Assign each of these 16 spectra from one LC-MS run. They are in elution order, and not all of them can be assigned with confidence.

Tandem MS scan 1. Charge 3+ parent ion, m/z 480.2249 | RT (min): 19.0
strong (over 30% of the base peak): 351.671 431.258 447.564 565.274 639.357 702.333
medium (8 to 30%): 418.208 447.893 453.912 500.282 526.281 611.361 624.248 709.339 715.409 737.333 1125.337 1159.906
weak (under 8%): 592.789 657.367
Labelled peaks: 418.208 = y3 +QDR, 565.274 = y4 +F, 702.333 = y5 +H, 351.671 = y5^2, 624.248 = b6, 737.333 = b7 +L, 526.281 = b6-H3PO4, 639.357 = b7-H3PO4, 709.339 = a7, 447.564 = prec-H3PO4^3
Candidate sequences:
1) TRS(ph)AAGLHFQDR, 55%
2) T(ph)RSAAGLHFQDR, 30%
The peaks do not settle the modification site.
Protein match: PML-RARA-regulated adapter molecule 1 (PRAM1, Q96QH2)

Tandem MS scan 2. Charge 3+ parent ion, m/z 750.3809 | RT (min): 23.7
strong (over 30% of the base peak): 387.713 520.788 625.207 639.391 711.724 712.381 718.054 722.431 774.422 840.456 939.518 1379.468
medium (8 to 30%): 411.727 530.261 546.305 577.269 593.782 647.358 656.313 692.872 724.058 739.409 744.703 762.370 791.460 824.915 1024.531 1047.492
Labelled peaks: 639.391 = y6, 739.409 = b7, 840.456 = b8 +T, 939.518 = b9 +V, 520.788 = b10^2 +T, 722.431 = y7-H3PO4, 411.727 = b8-H2O^2, 744.703 = prec-NH3^3
Candidate sequences:
1) ESRPGLVTVTSSQST(ph)PAKAPR, 75%
2) ESRPGLVTVTSSQS(ph)TPAKAPR, 10%
3) anything else, 15%
The peaks do not settle the modification site.

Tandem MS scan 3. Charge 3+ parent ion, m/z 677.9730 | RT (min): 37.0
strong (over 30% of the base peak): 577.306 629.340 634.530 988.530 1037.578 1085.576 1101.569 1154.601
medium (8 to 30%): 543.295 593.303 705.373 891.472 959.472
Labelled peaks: 577.306 = y5, 705.373 = y6 +Q, 891.472 = y8 +SV, 988.530 = y9 +P, 1085.576 = y10 +P, 543.295 = y10^2, 1154.601 = y11-H3PO4
Candidate sequences:
1) M(ox)SMTGAGKS(ph)PPSVQSLAMR, 70%
2) M(ox)S(ph)MTGAGKSPPSVQSLAMR, 5%
3) MS(ph)M(ox)TGAGKSPPSVQSLAMR, 5%
4) M(ox)SMT(ph)GAGKSPPSVQSLAMR, 5%
The peaks do not settle the modification site.
Protein match: Histone-lysine N-methyltransferase EHMT2 (EHMT2, Q96KQ7)

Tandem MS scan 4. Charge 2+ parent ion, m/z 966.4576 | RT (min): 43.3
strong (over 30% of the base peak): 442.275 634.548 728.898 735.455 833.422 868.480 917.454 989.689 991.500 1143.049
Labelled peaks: 442.275 = y4, 833.422 = y7 +PLT(ph), 991.500 = y9 +SA, 735.455 = y7-H3PO4, 728.898 = y14-H3PO4^2, 917.454 = prec-H3PO4^2
Candidate sequences:
1) S(ph)PISPELHSAPLT(ph)PVAR, 90%
Modifications: phosphorylation on S1 and phosphorylation on T13; Error: +2.7 ppm; Bond coverage: 3 of 16; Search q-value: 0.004; Protein match: KAT8 regulatory NSL complex subunit 1 (KANSL1, Q7Z3B3); Residues whose order the peaks leave open: S1-H8, S9-A10, P11-T13, P14-R17

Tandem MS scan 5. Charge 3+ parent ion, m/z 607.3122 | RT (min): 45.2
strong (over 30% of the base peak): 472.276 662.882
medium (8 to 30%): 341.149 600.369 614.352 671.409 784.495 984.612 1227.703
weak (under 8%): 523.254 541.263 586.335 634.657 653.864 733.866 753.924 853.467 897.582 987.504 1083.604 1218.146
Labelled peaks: 472.276 = y4, 600.369 = y5 +K, 671.409 = y6 +A, 784.495 = y7 +L, 897.582 = y8 +L, 984.612 = y9 +S, 1227.703 = y12 +GAD, 614.352 = y12^2, 662.882 = y13^2 +P, 653.864 = y13-H2O^2, 753.924 = y15-H3PO4^2, 341.149 = internal PGAD, 541.263 = internal PGADSL
Candidate sequences:
1) SQS(ph)LPGADSLLAKPIDK, 85%
2) S(ph)QSLPGADSLLAKPIDK, 15%
The peaks do not settle the modification site.
Modifications: phosphorylation on S3; Error: +1.1 ppm; Bond coverage: 8 of 16; Protein match: Transformation/transcription domain-associated protein (TRRAP, Q9Y4A5); Residues whose order the peaks leave open: S1-L4, G6-D8, P14-K17

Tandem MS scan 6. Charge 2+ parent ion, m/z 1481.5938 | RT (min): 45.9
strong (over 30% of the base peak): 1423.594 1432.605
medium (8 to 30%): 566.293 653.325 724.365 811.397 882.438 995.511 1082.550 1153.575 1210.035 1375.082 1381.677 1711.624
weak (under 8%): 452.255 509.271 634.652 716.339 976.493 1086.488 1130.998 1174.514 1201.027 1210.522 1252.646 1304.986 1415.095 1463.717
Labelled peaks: 452.255 = y4, 509.271 = y5 +G, 566.293 = y6 +G, 653.325 = y7 +S, 724.365 = y8 +A, 811.397 = y9 +S, 882.438 = y10 +A, 995.511 = y11 +L, 1082.550 = y12 +S, 1153.575 = y13 +A, 1252.646 = y14 +V, 1381.677 = y15 +E, 1130.998 = y23-H3PO4^2, 1174.514 = y24-H3PO4^2, 1210.035 = y25-H3PO4^2, 1375.082 = y28-H3PO4^2, 1415.095 = y28-H2O^2, 1711.624 = b16-H3PO4, 1432.605 = prec-H3PO4^2
Candidate sequences:
1) DSQDASAEQS(ph)DHDDEVASLASASGGFGTK, 65%
2) DSQDAS(ph)AEQSDHDDEVASLASASGGFGTK, 30%
The peaks do not settle the modification site.
Protein match: Enhancer of mRNA-decapping protein 4 (EDC4, Q6P2E9)

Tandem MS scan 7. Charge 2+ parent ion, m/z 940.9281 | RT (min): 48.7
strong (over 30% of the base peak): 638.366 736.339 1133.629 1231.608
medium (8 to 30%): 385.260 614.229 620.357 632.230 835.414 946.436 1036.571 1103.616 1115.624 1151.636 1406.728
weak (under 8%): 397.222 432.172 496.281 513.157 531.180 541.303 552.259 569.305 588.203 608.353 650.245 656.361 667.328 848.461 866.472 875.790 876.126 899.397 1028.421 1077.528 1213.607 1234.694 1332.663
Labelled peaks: 385.260 = y3 +PLR, 552.259 = y4 +S(ph), 736.339 = y6 +PS, 835.414 = y7 +V, 1077.528 = y9 +LE, 1231.608 = y11 +PG, 1332.663 = y12 +T, 650.245 = b7, 541.303 = y5-H3PO4, 638.366 = y6-H3PO4, 866.472 = y8-H3PO4, 946.436 = y8-H2O, 1036.571 = y10-H3PO4, 1133.629 = y11-H3PO4, 1213.607 = y11-H2O, 1234.694 = y12-H3PO4, 1406.728 = y14-H3PO4, 531.180 = b6-H2O, 632.230 = b7-H2O, 899.397 = b10-H2O, 1028.421 = b11-H2O, 496.281 = internal PGLEV
Candidate sequences:
1) SMGTGDTPGLEVPSS(ph)PLR, 95%
Modifications: phosphorylation on S15; Error: +1.6 ppm; Bond coverage: 7 of 17; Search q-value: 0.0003; Protein match: Zinc finger C3HC-type protein 1 (ZC3HC1, Q86WB0); Residues whose order the peaks leave open: S1-D6, P8-G9, L10-E11, P13-S14, P16-R18

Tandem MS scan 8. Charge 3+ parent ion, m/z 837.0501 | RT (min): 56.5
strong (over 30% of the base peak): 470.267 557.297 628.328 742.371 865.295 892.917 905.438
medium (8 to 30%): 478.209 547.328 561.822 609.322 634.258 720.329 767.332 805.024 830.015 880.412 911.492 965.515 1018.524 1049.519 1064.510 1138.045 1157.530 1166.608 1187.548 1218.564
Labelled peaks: 470.267 = y4, 557.297 = y5 +S, 628.328 = y6 +A, 742.371 = y7 +N, 905.438 = y8 +Y, 1018.524 = y9 +L, 892.917 = y16-H3PO4^2, 609.322 = b6-H2O
Candidate sequences:
1) LSEPSLPIEDS(ph)QDLYNASPEPK, 70%
2) LSEPS(ph)LPIEDSQDLYNASPEPK, 10%
3) LS(ph)EPSLPIEDSQDLYNASPEPK, 5%
The peaks do not settle the modification site.
Protein match: Claspin (CLSPN, Q9HAW4)

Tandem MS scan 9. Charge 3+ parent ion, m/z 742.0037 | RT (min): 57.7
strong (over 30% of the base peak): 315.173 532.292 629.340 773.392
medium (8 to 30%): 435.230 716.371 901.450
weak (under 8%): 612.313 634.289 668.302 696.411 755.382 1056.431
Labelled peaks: 435.230 = y3 +PYR, 532.292 = y4 +P, 629.340 = y5 +P, 315.173 = y5^2, 716.371 = y6 +S, 773.392 = y7 +G, 901.450 = y9 +GA, 696.411 = b6, 612.313 = y5-NH3, 755.382 = y7-H2O
Candidate sequences:
1) LLPSVWSES(ph)EDGAGSPPPYR, 45%
2) LLPSVWS(ph)ESEDGAGSPPPYR, 30%
3) LLPS(ph)VWSESEDGAGSPPPYR, 15%
The peaks do not settle the modification site.
Protein match: Methyl-CpG-binding domain protein 1 (MBD1, Q9UIS9)

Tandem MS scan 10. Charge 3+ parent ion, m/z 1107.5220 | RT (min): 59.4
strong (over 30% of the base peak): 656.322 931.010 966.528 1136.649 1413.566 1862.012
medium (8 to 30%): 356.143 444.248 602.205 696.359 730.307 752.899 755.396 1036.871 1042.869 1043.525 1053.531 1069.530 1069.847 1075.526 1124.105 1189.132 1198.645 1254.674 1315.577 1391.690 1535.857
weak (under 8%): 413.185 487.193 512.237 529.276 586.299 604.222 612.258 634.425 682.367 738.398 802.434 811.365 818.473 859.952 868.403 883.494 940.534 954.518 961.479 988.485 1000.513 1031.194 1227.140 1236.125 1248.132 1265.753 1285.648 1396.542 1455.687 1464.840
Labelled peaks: 444.248 = y4, 656.322 = y6 +PD, 755.396 = y7 +V, 883.494 = y8 +K, 954.518 = y9 +A, 356.143 = b3 +PEE, 487.193 = b4 +M, 602.205 = b5 +D, 730.307 = b6 +K, 1053.531 = b9 +PLI, 1136.649 = y11-H2O
Candidate sequences:
1) PEEMDKPLISLHLVDS(ph)DS(ph)SLAKVPDEAPK, 25%
2) PEEMDKPLISLHLVDS(ph)DSS(ph)LAKVPDEAPK, 20%
3) PEEMDKPLIS(ph)LHLVDS(ph)DSSLAKVPDEAPK, 15%
4) PEEMDKPLISLHLVDSDS(ph)S(ph)LAKVPDEAPK, 15%
5) anything else, 25%
The peaks do not settle the modification site.

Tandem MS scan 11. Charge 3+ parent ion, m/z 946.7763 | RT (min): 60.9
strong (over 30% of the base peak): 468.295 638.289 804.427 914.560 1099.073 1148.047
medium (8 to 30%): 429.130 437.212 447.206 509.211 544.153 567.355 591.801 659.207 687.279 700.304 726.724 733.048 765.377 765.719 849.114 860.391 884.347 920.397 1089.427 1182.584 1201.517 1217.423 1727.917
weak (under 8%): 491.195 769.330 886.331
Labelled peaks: 468.295 = y4, 567.355 = y5 +V, 914.560 = y8 +PLH, 804.427 = y15^2, 687.279 = internal PPES(ph)PV
Candidate sequences:
1) ISYT(ph)PPES(ph)PVPSYASSTPLHVPVPR, 25%
2) IS(ph)YTPPES(ph)PVPSYASSTPLHVPVPR, 10%
3) anything else, 65%
The peaks do not settle the modification site.

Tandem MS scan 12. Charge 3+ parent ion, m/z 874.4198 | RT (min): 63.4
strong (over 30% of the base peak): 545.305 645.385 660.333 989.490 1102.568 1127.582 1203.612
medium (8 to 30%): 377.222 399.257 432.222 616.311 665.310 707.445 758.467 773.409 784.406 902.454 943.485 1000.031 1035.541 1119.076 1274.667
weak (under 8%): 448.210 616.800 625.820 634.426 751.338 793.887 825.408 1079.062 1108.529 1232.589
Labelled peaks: 432.222 = y4, 545.305 = y5 +L, 660.333 = y6 +D, 773.409 = y7 +L, 902.454 = y8 +E, 989.490 = y9 +S, 1102.568 = y10 +L, 1203.612 = y11 +T, 1274.667 = y12 +A, 793.887 = y15-NH3^2, 943.485 = y18-H3PO4^2, 1000.031 = y19-H3PO4^2, 1035.541 = y20-H3PO4^2, 1079.062 = y21-H3PO4^2, 1127.582 = y22-H3PO4^2, 751.338 = b15-H2O^2
Candidate sequences:
1) DGPPSALGS(ph)RESLATLSELDLGAER, 55%
2) DGPPSALGSRES(ph)LATLSELDLGAER, 45%
The peaks do not settle the modification site.
Protein match: RAS protein activator like-3 (RASAL3, Q86YV0)

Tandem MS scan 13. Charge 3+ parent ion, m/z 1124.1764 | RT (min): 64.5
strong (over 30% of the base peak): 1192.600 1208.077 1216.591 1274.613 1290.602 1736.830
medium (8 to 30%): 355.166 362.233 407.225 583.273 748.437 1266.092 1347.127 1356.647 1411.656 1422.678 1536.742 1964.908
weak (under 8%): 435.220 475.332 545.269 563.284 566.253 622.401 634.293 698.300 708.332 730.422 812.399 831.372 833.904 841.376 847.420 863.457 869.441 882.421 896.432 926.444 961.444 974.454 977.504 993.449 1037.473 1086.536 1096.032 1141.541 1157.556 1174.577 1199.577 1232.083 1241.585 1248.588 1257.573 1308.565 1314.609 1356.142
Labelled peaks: 362.233 = y3 +SKK, 475.332 = y4 +I, 622.401 = y5 +F, 961.444 = y8 +DGS(ph), 974.454 = y17^2, 435.220 = b4, 563.284 = b5 +Q, 841.376 = b7 +YD, 1536.742 = b13, 1736.830 = b15 +AE, 748.437 = y7-H3PO4, 863.457 = y8-H3PO4, 977.504 = y9-H3PO4, 1192.600 = y11-H3PO4, 1422.678 = y13-H3PO4, 1964.908 = y18-H3PO4, 1208.077 = y21-H2O^2, 1216.591 = y22-H3PO4^2, 1314.609 = y23-NH3^2, 545.269 = b5-H2O, 708.332 = b6-H2O, 1290.602 = b11-H2O, 355.166 = internal PEQ, 583.273 = internal PEQLD
Candidate sequences:
1) TLGYQYDPEQLDLAENMVSQNDGS(ph)FISKK, 95%
Modifications: phosphorylation on S24; Error: -1.1 ppm; Bond coverage: 10 of 28; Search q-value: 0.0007; Protein match: Nectin-1 (NECTIN1, Q15223); Residues whose order the peaks leave open: T1-Y4, Y6-D7, P8-D12, A14-E15, N16-N21, D22-S24, S27-K29

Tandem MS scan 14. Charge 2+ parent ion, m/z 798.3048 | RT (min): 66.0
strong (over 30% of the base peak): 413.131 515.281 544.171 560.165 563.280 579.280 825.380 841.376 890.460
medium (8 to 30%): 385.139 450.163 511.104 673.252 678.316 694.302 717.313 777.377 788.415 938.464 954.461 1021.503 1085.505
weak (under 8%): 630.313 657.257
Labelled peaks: 579.280 = y5, 694.302 = y6 +D, 841.376 = y7 +F, 954.461 = y8 +I, 1085.505 = y9 +M, 511.104 = b4, 515.281 = y5-CH4SO, 630.313 = y6-CH4SO, 777.377 = y7-CH4SO, 890.460 = y8-CH4SO, 1021.503 = y9-CH4SO, 413.131 = b4-H3PO4, 544.171 = b5-H3PO4, 657.257 = b6-H3PO4
Candidate sequences:
1) (ac)-S(ph)GDEMIFDPTM(ox)SK, 75%
2) (ac)-S(ph)GDEM(ox)IFDPTMSK, 15%
The peaks do not settle the modification site.
Protein match: Eukaryotic translation initiation factor 2 subunit 2 (EIF2S2, P20042)

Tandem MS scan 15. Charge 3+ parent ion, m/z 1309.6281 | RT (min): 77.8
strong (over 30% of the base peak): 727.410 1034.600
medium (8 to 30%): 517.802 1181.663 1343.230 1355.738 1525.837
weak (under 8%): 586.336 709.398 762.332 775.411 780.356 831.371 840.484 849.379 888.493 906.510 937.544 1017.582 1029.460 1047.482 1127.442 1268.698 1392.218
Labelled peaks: 727.410 = y8, 840.484 = y9 +L, 937.544 = y10 +P, 1034.600 = y11 +P, 517.802 = y11^2, 1181.663 = y12 +F, 1268.698 = y13 +S, 1355.738 = y14 +S, 1525.837 = y16 +GL, 780.356 = b7, 831.371 = b15^2, 1017.582 = y11-NH3, 762.332 = b7-H2O, 849.379 = b8-H3PO4, 1047.482 = b10-H3PO4, 1127.442 = b10-H2O
Candidate sequences:
1) FTSSQTQS(ph)PTPPKPPS(ph)PSFELGLSSFPPLPGAAGNLK, 30%
2) FTSSQTQSPT(ph)PPKPPS(ph)PSFELGLSSFPPLPGAAGNLK, 15%
3) FTSSQTQS(ph)PT(ph)PPKPPSPSFELGLSSFPPLPGAAGNLK, 10%
4) FTSSQTQS(ph)PTPPKPPSPS(ph)FELGLSSFPPLPGAAGNLK, 10%
5) anything else, 35%
The peaks do not settle the modification site.

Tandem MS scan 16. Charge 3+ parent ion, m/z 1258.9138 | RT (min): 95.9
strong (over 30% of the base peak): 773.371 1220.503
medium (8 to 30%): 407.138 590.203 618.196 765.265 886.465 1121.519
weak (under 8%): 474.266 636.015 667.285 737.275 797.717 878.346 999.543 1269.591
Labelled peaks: 474.266 = y4, 773.371 = y7 +PSD, 886.465 = y8 +L, 999.543 = y9 +L, 1269.591 = y23^2, 1220.503 = b10-NH3
Candidate sequences:
1) C(cam)PS(ph)PLFLENVPSIPVEDDESQNNNLLPSDEGLR, 60%
2) anything else, 40%

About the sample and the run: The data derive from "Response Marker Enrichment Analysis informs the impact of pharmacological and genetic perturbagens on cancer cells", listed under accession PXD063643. The sample was prepared from Homo sapiens. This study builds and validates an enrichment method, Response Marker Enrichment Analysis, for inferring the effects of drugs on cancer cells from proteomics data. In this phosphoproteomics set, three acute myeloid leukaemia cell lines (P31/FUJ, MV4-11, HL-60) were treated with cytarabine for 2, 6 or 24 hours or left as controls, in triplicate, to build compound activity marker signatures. Recorded for this sample: strain: HL-60; material: acute myeloid leukaemia cell line cells; health: acute myeloid leukaemia; extract: phosphopeptide enrichment (TiO2). Digestion protease: trypsin. The instrument in this experiment was Q Exactive.